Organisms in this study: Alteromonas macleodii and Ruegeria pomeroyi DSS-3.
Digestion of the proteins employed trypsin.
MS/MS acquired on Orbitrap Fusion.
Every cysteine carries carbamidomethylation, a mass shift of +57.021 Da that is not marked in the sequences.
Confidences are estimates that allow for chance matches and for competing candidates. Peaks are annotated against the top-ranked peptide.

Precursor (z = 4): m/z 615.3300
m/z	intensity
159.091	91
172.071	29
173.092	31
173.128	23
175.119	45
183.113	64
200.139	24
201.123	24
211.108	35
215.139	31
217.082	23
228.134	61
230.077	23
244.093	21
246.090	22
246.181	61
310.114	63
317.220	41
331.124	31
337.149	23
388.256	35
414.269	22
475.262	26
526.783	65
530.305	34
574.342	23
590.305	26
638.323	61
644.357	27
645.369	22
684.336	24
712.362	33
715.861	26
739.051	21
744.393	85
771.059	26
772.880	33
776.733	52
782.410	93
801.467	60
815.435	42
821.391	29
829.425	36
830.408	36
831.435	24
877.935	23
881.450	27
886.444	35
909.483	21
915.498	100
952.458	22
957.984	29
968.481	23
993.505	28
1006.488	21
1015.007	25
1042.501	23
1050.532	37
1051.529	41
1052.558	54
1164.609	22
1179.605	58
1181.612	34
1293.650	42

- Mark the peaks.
  - imm. W, 159.091
- internal NG, 172.071
- a(2), 200.139
- b(2)-NH3, 211.108
- b(2), 228.134
- internal NE, 244.093
- y(2), 246.181
- y(3), 317.220
- y(4), 388.256
- y(10)^2+, 526.783
- y(5), 574.342
- y(18)^3+, 644.357
- y(21)^3+, 744.393
- y(22)^3+, 782.410
- y(8), 801.467
- b(15)^2+, 829.425
- y(16)^2+, 831.435
- b(17)-NH3^2+, 877.935
- b(17)^2+, 886.444
- y(17)^2+, 909.483
- y(9), 915.498
- y(10), 1052.558
- b(11), 1164.609
- y(11), 1181.612

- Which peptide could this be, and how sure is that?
  INGNEIRPGNVLEHNGGLWAAVK (very strong, 99%)

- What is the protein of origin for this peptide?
  Elongation factor P (efp, Q5LU15, Ruegeria pomeroyi), residues 4 to 26.

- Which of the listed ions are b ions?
  b2, b11, b15 and b17.

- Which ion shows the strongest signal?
  The peak at m/z 915.498 is y(9): the last 9 residues (NGGLWAAVK), charge 1+.